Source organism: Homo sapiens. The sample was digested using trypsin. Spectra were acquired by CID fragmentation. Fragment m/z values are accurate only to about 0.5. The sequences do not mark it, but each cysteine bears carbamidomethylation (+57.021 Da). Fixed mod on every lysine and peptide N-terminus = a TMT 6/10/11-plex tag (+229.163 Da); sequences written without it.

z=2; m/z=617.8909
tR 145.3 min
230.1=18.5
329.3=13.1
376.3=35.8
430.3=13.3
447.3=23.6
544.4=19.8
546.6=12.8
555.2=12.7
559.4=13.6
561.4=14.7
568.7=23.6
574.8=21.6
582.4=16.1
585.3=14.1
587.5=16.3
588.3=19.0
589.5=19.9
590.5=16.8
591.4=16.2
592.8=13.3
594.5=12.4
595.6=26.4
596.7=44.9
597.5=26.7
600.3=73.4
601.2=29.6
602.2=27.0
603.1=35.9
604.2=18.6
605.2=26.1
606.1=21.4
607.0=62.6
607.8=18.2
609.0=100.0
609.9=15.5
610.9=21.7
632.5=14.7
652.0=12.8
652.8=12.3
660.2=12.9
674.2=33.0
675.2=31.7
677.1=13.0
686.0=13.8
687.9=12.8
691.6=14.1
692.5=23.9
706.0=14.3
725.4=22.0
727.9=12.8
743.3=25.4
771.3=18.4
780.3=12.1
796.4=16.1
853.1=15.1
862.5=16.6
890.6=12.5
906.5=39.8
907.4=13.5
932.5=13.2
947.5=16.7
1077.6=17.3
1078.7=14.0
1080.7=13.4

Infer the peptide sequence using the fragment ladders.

Precursor m/z = 617.8909, charge = 2+, neutral mass = 1233.767 Da.

From a start of water plus a proton (19.018), the y ions read from the C-terminal end:
y(n) 605.2: +586.2 = an unread stretch
y(n) 692.5: +87.3 = S
y(n) 906.5: +214.0 = a mass that would fit D + V, or L/I + T
Last y ion to MH+: 328.3 = V with the terminal +229.16

Here is the b series, read from the N-terminus and starting from a proton (1.007):
b1 329.3: +328.3 = V with the terminal +229.16
b2 430.3: +101.0 = T
b(n) 743.3: +313.0 = an unread stretch
b(n) 890.6: +147.3 = F
b(n) 947.5: +56.9 = G
MH+ less water exceeds the last b ion by 269.3, corresponding to a mass that would fit L/I + R

Between the cleavages of b 430.3 and y 692.5, by the precursor mass: 113.0 = L/I
Between the cleavages of b 743.3 and y 605.2, by the precursor mass: 112.7 = L/I

These singly charged ions give only part of the sequence: VTLSLFG[gap 269.3]. I and L are not distinguished.

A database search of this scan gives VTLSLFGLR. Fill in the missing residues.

269.3: LR, 269.185 by calculation
The peptide's calculated mass is 1233.765 Da.

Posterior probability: 99%
Labelled peaks: 605.2 is y5, 692.5 is y6, 906.5 is y8, 329.3 is b1, 430.3 is b2, 743.3 is b5, 890.6 is b6, 947.5 is b7, 725.4 is b5-H2O, 609.0 is prec-H2O++, 907.4 is y8 isotope